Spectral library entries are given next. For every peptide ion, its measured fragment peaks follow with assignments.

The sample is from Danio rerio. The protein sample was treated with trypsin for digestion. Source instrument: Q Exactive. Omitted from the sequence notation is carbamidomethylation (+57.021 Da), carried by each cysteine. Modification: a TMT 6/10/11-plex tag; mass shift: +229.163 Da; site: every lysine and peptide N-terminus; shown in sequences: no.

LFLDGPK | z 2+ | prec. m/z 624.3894
110.072;187 | 120.081;307 = immonium F | 136.076;27 | 160.023;24 | 173.150;35 | 175.157;71 |
185.092;32 | 186.153;34 | 188.160;45 | 225.043;44 | 230.170;999 = tag ion | 239.095;77 |
248.181;40 | 299.062;36 | 301.207;82 | 311.009;26 | 313.244;26 | 315.260;225 = a(1) |
317.204;25 | 329.240;83 | 343.255;254 = b(1) | 355.162;26 | 358.229;39 | 374.224;34 |
376.276;272 = y(1) | 428.309;43 | 452.470;24 | 462.329;27 = a(2) | 471.314;97 | 473.328;87 = y(2) |
488.310;24 | 490.324;231 = b(2) | 505.320;133 | 530.350;390 = y(3) | 557.350;26 | 558.354;43 |
603.406;40 = b(3) | 618.385;75 | 628.386;32 | 644.385;25 | 645.379;114 = y(4) | 718.436;205 = b(4) |
758.461;33 = y(5) | 775.459;33 = b(5) | 802.453;87 | 803.455;123 | 902.524;39 | 905.529;44 = y(6) |
1091.654;45 | 1092.656;115
Assignment confidence: 0.99

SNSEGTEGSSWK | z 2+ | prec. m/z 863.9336
188.160;109 | 202.209;85 | 230.170;999 = tag ion | 339.512;96 | 376.276;492 = y(1) | 431.245;101 = b(2) |
513.599;96 | 619.329;110 = a(4) | 647.321;158 = b(4) | 704.344;102 = b(5) | 793.440;160 = y(5) | 922.484;134 = y(6) |
992.460;110 | 1080.556;108 = y(8) | 1308.817;105 | 1569.747;315
Assignment confidence: 0.99

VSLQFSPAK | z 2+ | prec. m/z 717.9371
102.056;17 | 110.072;29 | 112.087;18 | 120.081;69 = immonium F | 136.076;55 | 155.126;14 |
159.092;17 | 173.150;82 | 175.119;53 | 175.157;24 | 186.153;75 | 188.160;48 |
201.124;18 = SL internal | 229.167;28 | 230.170;999 = tag ion | 248.181;56 | 287.192;21 | 301.244;241 = a(1) |
329.182;18 = SLQ internal | 329.238;219 = b(1) | 331.218;51 | 345.198;25 | 376.276;283 = y(1) | 386.261;64 |
388.277;25 = a(2) | 390.247;26 | 398.262;26 = b(2)-H2O | 416.271;231 = b(2) | 430.558;15 | 444.302;16 |
447.315;22 = y(2) | 499.343;16 | 501.359;85 = a(3) | 511.344;18 = b(3)-H2O | 529.356;151 = b(3) | 544.365;397 = y(3) |
545.814;16 | 546.384;42 | 629.421;26 = a(4) | 631.398;174 = y(4) | 657.413;242 = b(4) | 660.378;45 |
774.441;19 | 776.488;62 = a(5) | 778.467;145 = y(5) | 782.459;18 | 804.483;112 = b(5) | 889.494;21 = y(6)-NH3 |
891.514;104 = b(6) | 906.526;59 = y(6) | 1106.638;58 = y(8) | 1205.707;22 | 1278.738;27 | 1279.743;71 |
1280.759;83
Assignment confidence: 0.99

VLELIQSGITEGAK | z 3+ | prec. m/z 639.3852
101.072;80 = immonium Q | 140.071;16 | 143.118;30 | 173.150;14 | 181.061;26 | 185.093;11 |
197.129;14 = IT-H2O internal | 198.088;75 = QS-H2O internal | 199.072;10 | 203.103;93 = TE-CO internal | 215.140;15 = IT internal | 216.098;30 = QS internal |
230.170;198 = tag ion | 231.098;38 = TE internal | 238.083;47 | 242.150;15 = IQ internal | 254.151;28 | 255.109;29 |
256.093;13 | 288.120;15 = TEG internal | 301.244;42 = a(1) | 323.172;11 | 329.239;146 = b(1) | 341.183;11 |
376.276;222 = y(1) | 442.323;134 = b(2) | 447.314;141 = y(2) | 470.227;13 | 503.333;13 | 504.335;566 = y(3) |
543.371;65 = a(3) | 570.363;38 | 571.366;722 = b(3) | 615.365;39 = y(4)-H2O | 633.378;182 = y(4) | 656.456;63 = a(4) |
666.438;27 = b(4)-H2O | 683.449;47 | 684.450;999 = b(4) | 690.403;12 | 716.414;15 = y(5)-H2O | 734.425;314 = y(5) |
769.539;47 = a(5) | 796.532;13 | 797.534;382 = b(5) | 814.563;33 | 847.510;15 = y(6) | 904.531;43 = y(7) |
925.593;120 = b(6) | 991.566;29 = y(8) | 994.615;15 = b(7)-H2O | 1012.624;42 = b(7) | 1051.635;68 = b(8)-H2O | 1069.645;68 = b(8)
Assignment confidence: 0.99

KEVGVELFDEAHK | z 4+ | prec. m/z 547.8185
102.055;320 = immonium E | 110.072;999 = immonium H | 120.081;654 = immonium F | 139.095;52 | 173.150;62 | 188.160;55 |
215.139;66 | 230.170;737 = tag ion | 235.011;53 | 245.076;62 = DE internal | 248.181;174 | 257.171;330 = y(2)^2+ |
327.540;60 | 329.239;88 | 344.742;62 | 357.210;69 = y(4)^2+ | 358.738;88 = b(2)^2+ | 359.245;66 = y(1)-NH3 |
376.275;904 = y(1) | 432.531;57 | 436.784;377 = b(4)^2+ | 472.322;283 | 473.327;345 | 474.296;57 |
486.320;304 = b(5)^2+ | 513.335;362 = y(2) | 528.845;74 | 536.843;216 | 537.345;250 | 550.840;677 = b(6)^2+ |
593.383;76 | 607.378;85 = b(7)^2+ | 607.884;279 | 685.409;237 | 738.430;67 = b(9)^2+ | 738.931;175 |
756.445;396 | 828.440;63 = y(5)
Assignment confidence: 0.99